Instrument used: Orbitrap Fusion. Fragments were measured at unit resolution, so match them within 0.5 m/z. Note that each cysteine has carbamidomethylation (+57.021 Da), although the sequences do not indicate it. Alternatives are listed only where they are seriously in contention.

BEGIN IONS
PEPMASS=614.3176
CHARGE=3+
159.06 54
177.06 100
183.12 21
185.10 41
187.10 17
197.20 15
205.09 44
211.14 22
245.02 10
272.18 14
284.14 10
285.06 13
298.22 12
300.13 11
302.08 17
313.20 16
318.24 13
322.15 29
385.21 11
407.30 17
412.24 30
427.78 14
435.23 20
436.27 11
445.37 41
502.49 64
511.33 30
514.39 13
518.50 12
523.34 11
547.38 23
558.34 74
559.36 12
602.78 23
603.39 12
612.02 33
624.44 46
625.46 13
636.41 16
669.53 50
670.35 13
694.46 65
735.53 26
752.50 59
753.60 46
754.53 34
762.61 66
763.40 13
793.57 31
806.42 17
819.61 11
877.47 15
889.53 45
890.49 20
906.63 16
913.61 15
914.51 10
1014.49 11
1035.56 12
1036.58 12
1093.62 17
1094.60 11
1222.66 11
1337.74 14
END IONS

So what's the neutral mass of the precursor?
Result 1839.931 Da; calc: (m/z − 1.00728) × 3.

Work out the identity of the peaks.
a2 = 177.06, y12(2+) = 762.61, y6 = 752.50, imm(W) = 159.06, y11(2+) = 669.53, y5 = 624.44, y7 = 889.53, b2 = 205.09, y7(2+) = 445.37, y1 = 185.10, y10(2+) = 612.02, y3 = 412.24, y4 = 511.33, y6-NH3 = 735.53, y9(2+) = 547.38, y7+i = 890.49, b2-H2O = 187.10, y9 = 1093.62, y2 = 313.20, y11 = 1337.74, y5+i = 625.46, b3 = 318.24, y8 = 1036.58, y10 = 1222.66, b3-H2O = 300.13, y9+i = 1094.60

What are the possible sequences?
GFLWDEGFHQLVVQR(+10)
How sure: firm

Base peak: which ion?
The peak at m/z 177.06 is assigned to a2, which represents the first 2 residues (GF), charge 1+, minus CO.

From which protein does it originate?
Mannosyl-oligosaccharide glucosidase (MOGS, Q13724), residues 447 to 461.

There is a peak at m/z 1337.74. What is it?
Peak at m/z 1337.74, assigned y11: the last 11 residues (DEGFHQLVVQR), charge 1+.